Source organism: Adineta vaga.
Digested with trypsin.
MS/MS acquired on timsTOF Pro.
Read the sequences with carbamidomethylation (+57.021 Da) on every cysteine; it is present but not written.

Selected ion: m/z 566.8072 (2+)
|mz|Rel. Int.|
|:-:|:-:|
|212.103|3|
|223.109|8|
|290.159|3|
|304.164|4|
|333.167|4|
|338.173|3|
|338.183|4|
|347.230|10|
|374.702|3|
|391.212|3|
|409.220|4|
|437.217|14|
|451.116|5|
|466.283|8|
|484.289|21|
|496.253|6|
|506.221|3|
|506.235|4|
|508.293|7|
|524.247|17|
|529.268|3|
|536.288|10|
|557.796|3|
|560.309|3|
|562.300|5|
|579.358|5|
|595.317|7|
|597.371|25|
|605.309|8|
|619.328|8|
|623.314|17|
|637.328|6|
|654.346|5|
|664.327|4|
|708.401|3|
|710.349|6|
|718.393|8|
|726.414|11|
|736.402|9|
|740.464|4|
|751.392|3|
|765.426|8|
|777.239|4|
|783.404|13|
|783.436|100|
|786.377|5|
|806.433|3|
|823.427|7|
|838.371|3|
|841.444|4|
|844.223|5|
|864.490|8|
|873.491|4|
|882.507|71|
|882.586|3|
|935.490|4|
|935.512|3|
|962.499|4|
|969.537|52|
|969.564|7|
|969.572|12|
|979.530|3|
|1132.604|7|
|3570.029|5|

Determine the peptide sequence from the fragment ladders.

The precursor m/z of 566.8072 at charge 2+ translates to a neutral mass of 1131.600 Da.

We read the y series from the C-terminus, starting from water plus a proton (19.018):
y? 347.230: +328.212 = an unread stretch
y? 484.289: +137.059 = H
y? 597.371: +113.082 = L/I
y? 726.414: +129.043 = E
y? 783.436: +57.022 = G
y? 882.507: +99.071 = V
y? 969.537: +87.030 = S
Remaining mass between the last y ion and MH+: 163.07 = Y

Result: YSVGELH{328.212}, incomplete where a mass is shown. Any L could be I.

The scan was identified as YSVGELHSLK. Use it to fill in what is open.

- SLK: calculated 328.211, observed 328.212
The whole peptide comes to 1131.592 Da, against 1131.600 measured.

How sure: confident, 99%
Interpreted peaks: 347.23 (y3), 484.29 (y4), 597.37 (y5), 726.41 (y6), 783.44 (y7), 882.51 (y8), 969.54 (y9), 786.38 (b7), 579.36 (y5-18), 708.40 (y6-18), 765.43 (y7-18), 864.49 (y8-18), 223.11 (a2), 557.80 (prec-18^2+), 1132.60 (prec), 338.18 (int. LHS), 437.22 (int. GELH)